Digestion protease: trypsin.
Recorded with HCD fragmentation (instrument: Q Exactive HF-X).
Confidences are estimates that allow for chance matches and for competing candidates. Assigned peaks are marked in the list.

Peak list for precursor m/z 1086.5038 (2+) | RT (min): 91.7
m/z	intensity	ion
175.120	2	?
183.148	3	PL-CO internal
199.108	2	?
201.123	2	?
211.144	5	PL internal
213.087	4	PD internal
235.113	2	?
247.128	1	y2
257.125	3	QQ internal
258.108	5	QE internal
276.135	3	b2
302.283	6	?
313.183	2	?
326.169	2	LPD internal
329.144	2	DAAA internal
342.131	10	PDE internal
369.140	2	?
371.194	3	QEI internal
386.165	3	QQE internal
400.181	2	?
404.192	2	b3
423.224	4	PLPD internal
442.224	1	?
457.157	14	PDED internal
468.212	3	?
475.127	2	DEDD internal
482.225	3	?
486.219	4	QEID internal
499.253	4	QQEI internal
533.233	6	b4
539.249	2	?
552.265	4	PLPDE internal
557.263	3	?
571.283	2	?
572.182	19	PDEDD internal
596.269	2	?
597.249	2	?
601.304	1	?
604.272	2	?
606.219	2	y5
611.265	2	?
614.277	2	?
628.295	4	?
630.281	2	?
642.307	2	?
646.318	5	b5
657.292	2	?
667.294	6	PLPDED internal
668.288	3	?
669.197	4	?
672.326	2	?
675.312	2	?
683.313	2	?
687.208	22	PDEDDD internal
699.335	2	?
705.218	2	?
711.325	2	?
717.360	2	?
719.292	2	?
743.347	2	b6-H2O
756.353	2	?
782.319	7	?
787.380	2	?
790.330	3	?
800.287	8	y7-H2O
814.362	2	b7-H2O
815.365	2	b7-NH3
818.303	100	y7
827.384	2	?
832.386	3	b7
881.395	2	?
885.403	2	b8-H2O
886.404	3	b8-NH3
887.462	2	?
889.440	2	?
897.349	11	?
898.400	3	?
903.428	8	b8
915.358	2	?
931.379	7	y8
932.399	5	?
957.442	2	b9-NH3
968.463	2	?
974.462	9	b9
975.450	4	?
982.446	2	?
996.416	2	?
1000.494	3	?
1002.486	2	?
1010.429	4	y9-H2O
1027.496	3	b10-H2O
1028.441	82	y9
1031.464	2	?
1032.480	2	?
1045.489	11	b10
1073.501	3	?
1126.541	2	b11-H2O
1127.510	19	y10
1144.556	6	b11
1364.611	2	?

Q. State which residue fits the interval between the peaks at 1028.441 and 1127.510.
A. The residue mass of valine (V) is 99.068, which matches the gap of 99.069.

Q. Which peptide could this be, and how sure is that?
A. FQQEIDAAAAVPLPDEDDDL (prob. 99%)

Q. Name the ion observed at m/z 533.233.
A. What appears at m/z 533.233 is b4, namely the first 4 residues (FQQE), charge 1+.